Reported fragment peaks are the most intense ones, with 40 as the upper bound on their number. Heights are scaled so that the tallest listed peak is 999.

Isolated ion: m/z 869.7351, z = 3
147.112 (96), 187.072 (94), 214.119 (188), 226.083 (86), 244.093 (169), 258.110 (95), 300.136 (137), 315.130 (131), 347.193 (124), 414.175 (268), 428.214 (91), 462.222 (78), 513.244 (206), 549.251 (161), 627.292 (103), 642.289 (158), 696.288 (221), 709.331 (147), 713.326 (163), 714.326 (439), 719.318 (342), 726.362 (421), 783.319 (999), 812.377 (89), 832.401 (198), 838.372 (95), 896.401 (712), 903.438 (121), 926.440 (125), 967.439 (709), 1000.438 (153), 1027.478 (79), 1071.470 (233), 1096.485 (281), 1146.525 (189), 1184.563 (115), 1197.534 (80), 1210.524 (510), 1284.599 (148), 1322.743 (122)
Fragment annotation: {"y1": 147.112, "y3": 347.193, "y4": 462.222, "y5": 549.251, "y6": 696.288, "y7": 783.319, "y8": 896.401, "y9": 967.439, "y10": 1096.485, "y11": 1210.524, "y22++": 1197.534, "b2": 214.119, "b4": 513.244, "b5": 627.292, "b6": 726.362, "b8": 926.440, "b9": 1027.478, "b12": 1284.599, "y7-CH4SO": 719.318, "y8-CH4SO": 832.401, "y9-CH4SO": 903.438, "y11-CH4SO": 1146.525, "b6-NH3": 709.331, "b7-NH3": 838.372, "internal GE": 187.072, "internal NE-H2O": 226.083, "internal NE": 244.093, "internal GEA": 258.110, "internal PW[+15.9949]": 300.136, "internal NEA": 315.130, "internal NPW[+15.9949]": 414.175, "internal EALN": 428.214, "internal PW[+15.9949]NVE": 642.289, "internal PW[+15.9949]NVEA": 713.326}
Proposed peptide: VNPW[+15.9949]NVEATGEALNEALSM[+15.9949]SDAEK (0.70); alternatively VNP[+15.9949]WNVEATGEALNEALSM[+15.9949]SDAEK (0.05)
Measured neutral mass: 2606.183 Da

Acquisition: The sample is from Arabidopsis thaliana. Enzyme used for proteolysis: trypsin.